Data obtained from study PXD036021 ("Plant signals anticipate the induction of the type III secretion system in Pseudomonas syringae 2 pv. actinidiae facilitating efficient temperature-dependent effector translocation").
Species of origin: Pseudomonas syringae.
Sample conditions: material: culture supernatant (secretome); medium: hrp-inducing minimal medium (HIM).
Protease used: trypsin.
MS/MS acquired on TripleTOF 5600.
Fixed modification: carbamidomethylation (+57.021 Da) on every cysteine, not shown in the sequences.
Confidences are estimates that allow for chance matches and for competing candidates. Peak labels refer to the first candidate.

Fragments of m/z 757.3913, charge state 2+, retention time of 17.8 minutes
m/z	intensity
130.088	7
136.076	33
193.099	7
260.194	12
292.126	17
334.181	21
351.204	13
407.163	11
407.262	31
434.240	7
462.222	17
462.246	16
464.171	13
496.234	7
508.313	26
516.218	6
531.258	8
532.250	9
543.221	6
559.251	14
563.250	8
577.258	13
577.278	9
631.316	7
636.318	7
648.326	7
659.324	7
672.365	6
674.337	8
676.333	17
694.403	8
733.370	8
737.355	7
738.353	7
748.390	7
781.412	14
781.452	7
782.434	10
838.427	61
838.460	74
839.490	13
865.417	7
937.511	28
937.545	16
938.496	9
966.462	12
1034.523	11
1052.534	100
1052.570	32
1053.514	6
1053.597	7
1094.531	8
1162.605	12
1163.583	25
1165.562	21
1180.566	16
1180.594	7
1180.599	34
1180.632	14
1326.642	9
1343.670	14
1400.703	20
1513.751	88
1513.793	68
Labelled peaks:
| m/z | ion |
|---|---|
| 260.194 | y_2 +LK |
| 407.262 | y_3 +F |
| 508.313 | y_4 +T |
| 694.403 | y_5 +W |
| 781.412 | y_6 +S |
| 838.460 | y_7 +G |
| 937.511 | y_8 +V |
| 1052.534 | y_9 +D |
| 1180.599 | y_10 +Q |
| 1343.670 | y_11 +Y |
| 1400.703 | y_12 +G |
| 334.181 | b_3 +LGY |
| 577.258 | b_5 +QD |
| 676.333 | b_6 +V |
| 130.088 | y_1-NH3 |
| 1034.523 | y_9-H2O |
| 1162.605 | y_10-H2O |
| 1163.583 | y_10-NH3 |
| 1326.642 | y_11-NH3 |
| 559.251 | b_5-H2O |
| 748.390 | parent-H2O²⁺ |
| 292.126 | internal-YQ |
| 136.076 | Y immonium |
Top candidate: LGYQDVGSWTFLK
Estimated probability: 99%
Alternative assignments: -
Chemical formula: C72H104N16O20
Calculated mass: 1512.7613 Da
Matched intensity: 48%
Bond coverage: 11 of 12
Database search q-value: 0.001
Observed mass: 1512.768 Da
Residues whose order the peaks leave open: L12-K13